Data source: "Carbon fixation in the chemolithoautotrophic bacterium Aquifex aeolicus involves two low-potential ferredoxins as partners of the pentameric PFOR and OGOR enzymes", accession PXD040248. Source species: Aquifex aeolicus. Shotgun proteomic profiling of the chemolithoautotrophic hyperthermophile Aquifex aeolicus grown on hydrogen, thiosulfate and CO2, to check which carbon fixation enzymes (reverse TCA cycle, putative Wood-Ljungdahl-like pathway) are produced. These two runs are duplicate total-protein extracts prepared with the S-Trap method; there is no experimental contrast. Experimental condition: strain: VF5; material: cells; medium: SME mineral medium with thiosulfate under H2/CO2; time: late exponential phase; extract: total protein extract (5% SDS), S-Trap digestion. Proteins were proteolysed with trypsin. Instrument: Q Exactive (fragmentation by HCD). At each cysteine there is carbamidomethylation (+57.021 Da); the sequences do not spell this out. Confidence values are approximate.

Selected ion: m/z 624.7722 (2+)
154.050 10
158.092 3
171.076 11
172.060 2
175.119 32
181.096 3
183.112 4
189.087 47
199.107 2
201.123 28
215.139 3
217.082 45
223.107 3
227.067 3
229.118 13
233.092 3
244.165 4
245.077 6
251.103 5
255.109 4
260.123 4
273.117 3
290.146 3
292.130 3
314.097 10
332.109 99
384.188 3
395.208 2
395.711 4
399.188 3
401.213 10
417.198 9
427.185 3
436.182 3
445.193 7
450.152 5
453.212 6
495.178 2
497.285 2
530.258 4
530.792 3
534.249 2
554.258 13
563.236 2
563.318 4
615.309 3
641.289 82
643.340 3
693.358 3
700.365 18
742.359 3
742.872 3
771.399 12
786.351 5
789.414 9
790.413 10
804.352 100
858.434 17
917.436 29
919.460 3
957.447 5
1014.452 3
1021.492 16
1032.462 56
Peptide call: SEDLYSTYDR
Certainty: 99%
Modifications: none | Formula: C53H77N13O22 | Calculated mass: 1247.5306 Da | Mass error: -0.6 ppm | Share of listed intensity explained: 75% | Source protein: HIT domain-containing protein (aq_2159, O67912) | Residues: 169-178 | Species: Aquifex aeolicus | Observed mass: 1247.530 Da | Peptide ends: one end was not made by the enzyme | Order not shown by the fragments: S1-E2
Fragment assignments: [(175.119, "y1"), (290.146, "y2"), (453.212, "y3"), (554.258, "y4"), (641.289, "y5"), (804.352, "y6"), (917.436, "y7"), (1032.462, "y8"), (217.082, "b2"), (332.109, "b3"), (445.193, "b4"), (158.092, "y1-17"), (273.117, "y2-17"), (436.182, "y3-17"), (1014.452, "y8-18"), (314.097, "b3-18"), (427.185, "b4-18"), (189.087, "a2"), (417.198, "a4"), (201.123, "internal DL-28"), (223.107, "internal YS-28"), (227.067, "internal ED-18"), (229.118, "internal DL"), (233.092, "internal YS-18"), (245.077, "internal ED"), (251.103, "internal YS")]